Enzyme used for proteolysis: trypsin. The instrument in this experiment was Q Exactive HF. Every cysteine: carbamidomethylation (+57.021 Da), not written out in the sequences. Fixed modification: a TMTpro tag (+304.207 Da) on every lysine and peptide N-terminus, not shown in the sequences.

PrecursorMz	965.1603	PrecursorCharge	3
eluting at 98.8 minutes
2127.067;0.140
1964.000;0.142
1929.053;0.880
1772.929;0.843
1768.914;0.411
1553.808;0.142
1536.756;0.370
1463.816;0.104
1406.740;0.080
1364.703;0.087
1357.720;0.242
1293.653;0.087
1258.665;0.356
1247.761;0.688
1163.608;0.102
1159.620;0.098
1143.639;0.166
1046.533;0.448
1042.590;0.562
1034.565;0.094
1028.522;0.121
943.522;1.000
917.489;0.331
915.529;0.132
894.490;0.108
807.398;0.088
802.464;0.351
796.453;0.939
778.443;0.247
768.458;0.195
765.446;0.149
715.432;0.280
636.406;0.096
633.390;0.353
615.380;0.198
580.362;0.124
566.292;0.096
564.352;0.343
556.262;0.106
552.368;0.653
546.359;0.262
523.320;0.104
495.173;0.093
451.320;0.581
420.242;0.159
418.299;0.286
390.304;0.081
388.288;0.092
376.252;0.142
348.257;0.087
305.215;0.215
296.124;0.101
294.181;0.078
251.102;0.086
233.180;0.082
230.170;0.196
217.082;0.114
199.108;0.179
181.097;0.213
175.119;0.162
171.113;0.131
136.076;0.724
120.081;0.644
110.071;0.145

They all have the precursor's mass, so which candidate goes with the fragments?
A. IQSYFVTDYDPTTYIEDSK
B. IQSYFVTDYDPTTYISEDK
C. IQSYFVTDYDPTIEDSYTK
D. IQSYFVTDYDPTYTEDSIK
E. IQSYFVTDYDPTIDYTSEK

C.

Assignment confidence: confident, 99%
Peaks accounted for: 120.08 (Imm-F); 136.08 (Imm-Y); 171.11 (int. PT-CO); 181.10 (int. PT-H2O); 199.11 (int. PT); 217.08 (int. TD); 251.10 (int. SY); 305.22 (cleaved tag); 390.30 (a1); 418.30 (b1); 451.32 (y1); 495.17 (int. TDYD); 546.36 (b2); 552.37 (y2); 556.26 (int. PTIED); 615.38 (b3-H2O); 633.39 (b3); 715.43 (y3); 768.46 (a4); 778.44 (b4-H2O); 796.45 (b4); 802.46 (y4); 915.53 (a5); 917.49 (y5); 943.52 (b5); 1028.52 (y6-H2O); 1042.59 (b6); 1046.53 (y6); 1143.64 (b7); 1159.62 (y7); 1258.67 (b8); 1357.72 (y9); 1536.76 (b10)